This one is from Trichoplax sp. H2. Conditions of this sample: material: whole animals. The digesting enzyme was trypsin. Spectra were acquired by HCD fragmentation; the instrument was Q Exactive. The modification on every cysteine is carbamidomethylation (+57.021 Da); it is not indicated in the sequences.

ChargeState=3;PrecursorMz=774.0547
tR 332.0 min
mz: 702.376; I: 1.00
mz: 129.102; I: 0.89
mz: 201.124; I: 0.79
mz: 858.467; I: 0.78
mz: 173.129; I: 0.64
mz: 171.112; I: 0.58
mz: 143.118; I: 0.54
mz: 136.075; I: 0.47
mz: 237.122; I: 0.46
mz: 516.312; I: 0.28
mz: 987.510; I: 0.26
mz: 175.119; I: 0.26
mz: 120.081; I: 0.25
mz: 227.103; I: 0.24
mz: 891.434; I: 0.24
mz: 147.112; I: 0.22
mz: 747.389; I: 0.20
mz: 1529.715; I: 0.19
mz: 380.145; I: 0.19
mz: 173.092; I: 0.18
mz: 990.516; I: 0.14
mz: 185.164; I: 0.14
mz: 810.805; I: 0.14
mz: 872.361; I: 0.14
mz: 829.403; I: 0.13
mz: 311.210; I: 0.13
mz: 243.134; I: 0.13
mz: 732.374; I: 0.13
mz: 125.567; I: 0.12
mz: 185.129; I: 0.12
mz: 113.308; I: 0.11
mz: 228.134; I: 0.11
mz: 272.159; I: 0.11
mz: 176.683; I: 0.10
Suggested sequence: VATYDLKPEMNAEGVADEVIR, fairly high
Molecular formula: C100H162N26O35S | Theoretical neutral mass: 2319.1417 Da | Share of listed intensity explained: 51% | Bond coverage: 9 of 20 | Observed mass: 2319.142 Da | Stretches of unproven order: V1-A2, Y4-L6, P8-A12, G14-V15, A16-D17, E18-I20
Ions assigned: 136.075 (imm. Y), 143.118 (a2), 171.112 (b2), 173.092 (AT internal), 175.119 (y1), 227.103 (PE internal), 228.134 (GVA internal), 272.159 (b3), 380.145 (TYD internal), 516.312 (y4), 702.376 (y6), 829.403 (y15(2+)), 858.467 (y8), 987.510 (y9), 1529.715 (y14)